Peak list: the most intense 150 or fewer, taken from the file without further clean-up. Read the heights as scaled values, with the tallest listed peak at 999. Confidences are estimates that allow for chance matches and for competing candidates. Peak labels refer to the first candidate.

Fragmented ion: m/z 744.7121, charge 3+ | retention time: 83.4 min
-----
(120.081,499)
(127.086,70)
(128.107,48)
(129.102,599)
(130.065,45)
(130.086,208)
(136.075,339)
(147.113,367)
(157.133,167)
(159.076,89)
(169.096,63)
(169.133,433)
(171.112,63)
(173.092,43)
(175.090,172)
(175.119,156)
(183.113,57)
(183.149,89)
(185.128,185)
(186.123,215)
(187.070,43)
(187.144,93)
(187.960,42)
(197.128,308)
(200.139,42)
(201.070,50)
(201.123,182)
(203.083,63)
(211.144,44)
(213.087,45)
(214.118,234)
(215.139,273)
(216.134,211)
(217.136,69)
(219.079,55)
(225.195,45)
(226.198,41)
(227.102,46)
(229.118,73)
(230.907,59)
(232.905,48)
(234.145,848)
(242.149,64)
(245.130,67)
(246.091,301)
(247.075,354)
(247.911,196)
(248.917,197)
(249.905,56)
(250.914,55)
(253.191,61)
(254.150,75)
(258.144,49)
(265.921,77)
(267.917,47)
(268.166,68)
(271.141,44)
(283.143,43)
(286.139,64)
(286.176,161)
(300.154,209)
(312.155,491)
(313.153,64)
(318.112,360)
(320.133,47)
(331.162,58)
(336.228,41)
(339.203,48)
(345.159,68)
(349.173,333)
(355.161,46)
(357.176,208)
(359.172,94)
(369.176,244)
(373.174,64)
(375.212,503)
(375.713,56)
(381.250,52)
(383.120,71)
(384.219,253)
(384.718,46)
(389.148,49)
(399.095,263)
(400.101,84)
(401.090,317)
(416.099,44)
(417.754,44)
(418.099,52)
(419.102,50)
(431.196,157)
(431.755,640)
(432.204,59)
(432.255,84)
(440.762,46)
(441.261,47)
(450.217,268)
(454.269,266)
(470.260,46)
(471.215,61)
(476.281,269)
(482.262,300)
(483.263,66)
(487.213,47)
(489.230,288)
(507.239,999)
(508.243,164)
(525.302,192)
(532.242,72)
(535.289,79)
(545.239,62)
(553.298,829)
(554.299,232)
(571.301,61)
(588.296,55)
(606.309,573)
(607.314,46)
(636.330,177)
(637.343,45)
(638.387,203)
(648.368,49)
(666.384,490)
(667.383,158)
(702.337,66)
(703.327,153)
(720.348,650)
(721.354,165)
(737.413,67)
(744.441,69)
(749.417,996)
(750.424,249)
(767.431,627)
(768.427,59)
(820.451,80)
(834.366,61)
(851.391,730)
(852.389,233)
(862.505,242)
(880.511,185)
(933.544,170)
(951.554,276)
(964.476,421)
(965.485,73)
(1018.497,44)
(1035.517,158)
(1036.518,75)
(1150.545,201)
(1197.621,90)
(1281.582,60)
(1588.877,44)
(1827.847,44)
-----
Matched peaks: 147.113 -> y1 +K | 234.145 -> y2 +S | 349.173 -> y3 +D | 175.090 -> y3++ | 450.217 -> y4 +T | 507.239 -> y5 +G | 606.309 -> y6 +V | 720.348 -> y7 +N | 851.391 -> y8 +M | 964.476 -> y9 +L | 1035.517 -> y10 +A | 1150.545 -> y11 +D | 1281.582 -> y12 +M | 1018.497 -> y20++ | 197.128 -> b2 +PV | 312.155 -> b3 +D | 369.176 -> b4 +G | 482.262 -> b5 +L | 553.298 -> b6 +A | 666.384 -> b7 +L | 767.431 -> b8 +T | 880.511 -> b9 +L | 951.554 -> b10 +A | 1197.621 -> b12 +MD | 129.102 -> y1-H2O | 130.086 -> y1-NH3 | 216.134 -> y2-H2O | 331.162 -> y3-H2O | 489.230 -> y5-H2O | 588.296 -> y6-H2O | 702.337 -> y7-H2O | 703.327 -> y7-NH3 | 834.366 -> y8-NH3 | 535.289 -> b6-H2O | 648.368 -> b7-H2O | 749.417 -> b8-H2O | 862.505 -> b9-H2O | 933.544 -> b10-H2O | 169.133 -> a2 | 454.269 -> a5 | 525.302 -> a6 | 638.387 -> a7 | 157.133 -> internal LA-CO | 159.076 -> internal GT | 171.112 -> internal GL | 185.128 -> internal LA | 186.123 -> internal NV-CO | 187.070 -> internal DA | 187.144 -> internal LT-CO | 203.083 -> internal AM | 214.118 -> internal NV | 215.139 -> internal LT | 217.136 -> internal LM-CO | 219.079 -> internal MD-CO | 242.149 -> internal GLA | 245.130 -> internal LM | 246.091 -> internal MN | 247.075 -> internal MD | 258.144 -> internal VGT | 268.166 -> internal ALT-H2O | 271.141 -> internal NVG | 286.139 -> internal DGL | 286.176 -> internal ALT | 300.154 -> internal DAL | 318.112 -> internal AMD | 345.159 -> internal MNV | 357.176 -> internal DGLA | 359.172 -> internal LMN | 373.174 -> internal VGTD | 389.148 -> internal AMDA | 431.196 -> internal LAMD | 483.263 -> b5 isotope | 508.243 -> y5 isotope | 554.299 -> b6 isotope | 607.314 -> y6 isotope | 667.383 -> b7 isotope | 721.354 -> y7 isotope | 750.424 -> b8-H2O isotope | 852.389 -> y8 isotope | 965.485 -> y9 isotope | 1036.518 -> y10 isotope
Leading candidate: PVDGLALTLAMDALMNVGTDSK
Estimated confidence: confident, 99%
PTMs: none
Elemental formula: C95H162N24O33S2
Calculated mass: 2231.1178 Da
Precursor mass error: -1.5 ppm
Bond coverage: 20 of 21
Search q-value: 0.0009
Protein: Major outer sheath protein (TDE_0405, F7IWF6)
Protein positions: 336-357
Taxon: Treponema denticola
Measured neutral mass: 2231.114 Da
Stretches of unproven order: P1-V2

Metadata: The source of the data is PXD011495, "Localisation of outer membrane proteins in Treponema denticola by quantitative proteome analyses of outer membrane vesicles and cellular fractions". This sample is of Treponema denticola ATCC 35405 origin. The sample: strain: ATCC 35405. Enzymatic digestion was performed using trypsin. The mass spectrometer was Q Exactive.